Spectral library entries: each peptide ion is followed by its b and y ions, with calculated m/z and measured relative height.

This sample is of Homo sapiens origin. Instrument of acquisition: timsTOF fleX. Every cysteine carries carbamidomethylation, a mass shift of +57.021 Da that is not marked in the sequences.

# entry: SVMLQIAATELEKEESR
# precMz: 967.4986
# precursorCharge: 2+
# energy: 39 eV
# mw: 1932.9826
|m/e|I(rel)|Ion|
|:---|:---|:---|
|318.1482|105|b3+|
|431.2323|1000|b4+|
|648.3311|537|y5+|
|672.3749|463|b6+|
|814.4492|800|b8+|
|1019.5004|368|y8+|
|1120.5481|368|y9+|
|1191.5852|242|y10+|
|1286.6660|126|b12+|
|1375.7063|242|y12+|
|1503.7649|105|y13+|
$$$$

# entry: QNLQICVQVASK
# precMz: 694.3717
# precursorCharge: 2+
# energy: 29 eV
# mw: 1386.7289
|m/e|I(rel)|Ion|
|:---|:---|:---|
|305.1819|657|y3+|
|404.2504|843|y4+|
|484.2514|1000|b4+|
|631.3774|519|y6+|
|791.4080|574|y7+|
|904.4921|491|y8+|
|1032.5507|296|y9+|
|1145.6348|426|y10+|
|1154.5986|463|b10+|
$$$$

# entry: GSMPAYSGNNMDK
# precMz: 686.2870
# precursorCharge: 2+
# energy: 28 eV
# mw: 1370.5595
|m/e|I(rel)|Ion|
|:---|:---|:---|
|276.1013|179|b3+|
|373.1540|661|b4+|
|393.1802|393|y3+|
|444.1911|706|b5+|
|607.2545|562|b6+|
|678.2875|794|y6+|
|694.2865|188|b7+|
|765.3196|554|y7+|
|928.3829|375|y8+|
|999.4200|518|y9+|
|1096.4728|1000|y10+|
|1227.5133|223|y11+|
$$$$

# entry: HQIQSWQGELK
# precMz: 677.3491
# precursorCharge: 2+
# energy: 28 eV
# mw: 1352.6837
|m/e|I(rel)|Ion|
|:---|:---|:---|
|266.1248|273|b2+|
|379.2088|1000|b3+|
|574.3195|343|y5+|
|594.2994|392|b5+|
|760.3988|224|y6+|
|908.4373|371|b7+|
|1088.5735|133|y9+|
|1216.6321|448|y10+|
$$$$

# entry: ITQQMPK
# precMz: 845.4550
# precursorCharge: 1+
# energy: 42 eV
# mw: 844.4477
|m/e|I(rel)|Ion|
|:---|:---|:---|
|244.1656|465|y2+|
|471.2562|808|b4+|
|602.2966|677|b5+|
|631.3232|1000|y5+|
|732.3709|636|y6+|
$$$$

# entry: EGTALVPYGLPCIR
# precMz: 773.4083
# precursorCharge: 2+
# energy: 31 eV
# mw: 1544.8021
|m/e|I(rel)|Ion|
|:---|:---|:---|
|359.1561|132|b4+|
|472.2402|444|b5+|
|545.2864|309|y4+|
|571.3086|744|b6+|
|658.3705|28|y5+|
|668.3614|149|b7+|
|715.3920|209|y6+|
|831.4247|50|b8+|
|888.4462|61|b9+|
|975.5081|1000|y8+|
|1001.5302|229|b10+|
|1074.5764|138|y9+|
|1187.6605|141|y10+|
|1258.6976|28|y11+|
$$$$

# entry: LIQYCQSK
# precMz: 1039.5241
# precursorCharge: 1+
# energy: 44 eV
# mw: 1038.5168
|m/e|I(rel)|Ion|
|:---|:---|:---|
|355.2340|1000|b3+|
|518.2973|896|b4+|
|522.2341|773|y4+|
|678.3279|377|b5+|
|685.2974|481|y5+|
|813.3560|472|y6+|
|893.4186|906|b7+|
$$$$

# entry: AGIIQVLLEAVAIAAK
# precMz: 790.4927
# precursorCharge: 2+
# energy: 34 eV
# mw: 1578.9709
|m/e|I(rel)|Ion|
|:---|:---|:---|
|289.1870|943|y3+|
|355.2340|682|b4+|
|402.2711|477|y4+|
|473.3082|580|y5+|
|483.2926|841|b5+|
|572.3766|398|y6+|
|582.3610|636|b6+|
|643.4138|977|y7+|
|695.4451|1000|b7+|
|772.4564|625|y8+|
|808.5291|455|b8+|
|885.5404|807|y9+|
|937.5717|818|b9+|
|998.6245|295|y10+|
|1008.6088|875|b10+|
|1097.6929|284|y11+|
|1178.7144|648|b12+|
|1225.7515|716|y12+|
$$$$

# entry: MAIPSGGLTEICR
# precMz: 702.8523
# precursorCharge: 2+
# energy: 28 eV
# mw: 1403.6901
|m/e|I(rel)|Ion|
|:---|:---|:---|
|316.1689|551|b3+|
|500.2537|730|b5+|
|557.2752|832|b6+|
|614.2966|551|b7+|
|678.3239|472|y5+|
|848.4294|247|y7+|
|905.4509|1000|y8+|
|957.4710|236|b10+|
|992.4830|214|y9+|
|1089.5358|686|y10+|
$$$$

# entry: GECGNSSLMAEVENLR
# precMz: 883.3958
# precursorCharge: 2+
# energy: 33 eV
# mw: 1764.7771
|m/e|I(rel)|Ion|
|:---|:---|:---|
|531.2885|815|y4+|
|759.3995|1000|y6+|
|961.4771|778|y8+|
|1074.5612|481|y9+|
|1136.4347|1000|b11+|
$$$$

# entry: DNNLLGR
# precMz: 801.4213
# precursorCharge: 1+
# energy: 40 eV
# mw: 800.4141
|m/e|I(rel)|Ion|
|:---|:---|:---|
|232.1404|1000|y2+|
|344.1201|215|b3+|
|457.2041|389|b4+|
|570.2882|271|b5+|
|686.3944|528|y6+|
$$$$

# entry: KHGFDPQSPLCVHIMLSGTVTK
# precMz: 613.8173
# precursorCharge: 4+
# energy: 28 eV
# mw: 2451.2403
|m/e|I(rel)|Ion|
|:---|:---|:---|
|341.6690|709|b6++|
|585.2780|597|b5+|
|778.4204|855|y14++|
|810.3893|734|b7+|
|821.9364|1000|y15++|
|949.5387|629|y9+|
|1094.0504|73|y20++|
$$$$

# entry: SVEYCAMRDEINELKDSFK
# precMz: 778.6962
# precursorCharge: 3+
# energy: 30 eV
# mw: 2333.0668
|m/e|I(rel)|Ion|
|:---|:---|:---|
|496.2402|369|y4+|
|547.2980|869|y9++|
|611.8193|131|y10++|
|624.3351|500|y5+|
|928.4375|655|y15++|
|977.4377|893|b16++|
|1009.9692|643|y16++|
|1074.4905|1000|y17++|
|1094.4879|524|b18++|
|1112.4500|369|b9+|
$$$$

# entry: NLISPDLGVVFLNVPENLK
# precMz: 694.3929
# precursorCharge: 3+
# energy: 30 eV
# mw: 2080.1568
|m/e|I(rel)|Ion|
|:---|:---|:---|
|341.2183|1000|b3+|
|525.3031|68|b5+|
|586.8373|417|y10++|
|600.3351|235|y5+|
|699.4036|515|y6+|
|810.4356|500|b8+|
|813.4465|818|y7+|
|870.9802|341|y16++|
|909.5040|583|b9+|
|926.5306|758|y8+|
|1008.5724|333|b10+|
|1073.5990|144|y9+|
|1155.6409|356|b11+|
|1382.7678|402|b13+|
$$$$